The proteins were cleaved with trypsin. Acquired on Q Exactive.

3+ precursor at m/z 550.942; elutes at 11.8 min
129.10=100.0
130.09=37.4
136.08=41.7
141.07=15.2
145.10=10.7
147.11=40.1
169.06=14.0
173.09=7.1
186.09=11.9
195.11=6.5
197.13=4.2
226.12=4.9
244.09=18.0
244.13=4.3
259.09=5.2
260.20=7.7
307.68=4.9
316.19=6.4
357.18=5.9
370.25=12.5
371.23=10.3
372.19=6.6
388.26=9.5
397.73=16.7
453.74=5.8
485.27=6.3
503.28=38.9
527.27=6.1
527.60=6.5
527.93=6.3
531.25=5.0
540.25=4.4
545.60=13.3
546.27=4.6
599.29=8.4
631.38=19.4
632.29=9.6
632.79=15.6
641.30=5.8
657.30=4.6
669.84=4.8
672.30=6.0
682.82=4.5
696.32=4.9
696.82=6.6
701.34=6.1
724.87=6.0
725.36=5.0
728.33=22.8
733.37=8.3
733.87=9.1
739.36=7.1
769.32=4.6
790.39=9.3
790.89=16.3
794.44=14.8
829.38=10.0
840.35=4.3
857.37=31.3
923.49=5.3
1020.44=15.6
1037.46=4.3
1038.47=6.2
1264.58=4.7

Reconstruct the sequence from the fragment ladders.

Precursor m/z 550.942 at 3+ works out to 1649.804 Da neutral mass.

y ions in order from the C-terminus, measured from water plus a proton (19.018):
y1 147.11: +128.09 = K
y2 260.20: +113.09 = L/I
y3 388.26: +128.06 = Q
y4 503.28: +115.02 = maybe D
y5 631.38: +128.10 = K
y6 794.44: +163.06 = Y
y7 923.49: +129.05 = E
End of the y ladder to MH+: 727.32 = an unassigned stretch

b series, N-terminal residue first, counted from a proton (1.007):
b2 186.09: +185.08 = possibly A + N, or G + Q
b? 599.29: +413.20 = an unassigned stretch
b? 728.33: +129.04 = E
b? 857.37: +129.04 = E
b? 1020.44: +163.07 = Y

So far the sequence reads <185.08><413.20>EEYK<115.02>QLK, with masses in place of the unread parts. L stands for leucine or isoleucine, which have the same mass.

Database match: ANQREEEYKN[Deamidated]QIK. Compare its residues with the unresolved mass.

- AN: calculated 185.080, observed 185.08
- QRE: calculated 413.202, observed 413.20
- N[Deamidated]: calculated 115.027, observed 115.02
The whole peptide comes to 1649.801 Da, against 1649.804 measured.

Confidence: high, 99%
Labelled peaks:
y_1-H2O: 129.10
y_1-NH3: 130.09
Y immonium: 136.08
y_1: 147.11
b_2-NH3: 169.06
b_2: 186.09
internal N[Deamidated]Q: 244.09
internal KN[Deamidated]: 244.13
internal EE: 259.09
y_2: 260.20
y_5-NH3²⁺: 307.68
y_5²⁺: 316.19
internal N[Deamidated]QI: 357.18
y_3-H2O: 370.25
y_3-NH3: 371.23
internal KN[Deamidated]Q: 372.19
y_3: 388.26
y_6²⁺: 397.73
y_4-H2O: 485.27
y_4: 503.28
b_5: 599.29
y_5: 631.38
b_10²⁺: 632.29
b_11²⁺: 696.32
b_11²⁺ 13C: 696.82
y_11-NH3²⁺: 724.87
b_6: 728.33
y_11²⁺: 733.37
y_11²⁺ 13C: 733.87
y_12²⁺: 790.39
y_12²⁺ 13C: 790.89
y_6: 794.44
a_7: 829.38
b_7-NH3: 840.35
b_7: 857.37
y_7: 923.49
b_8: 1020.44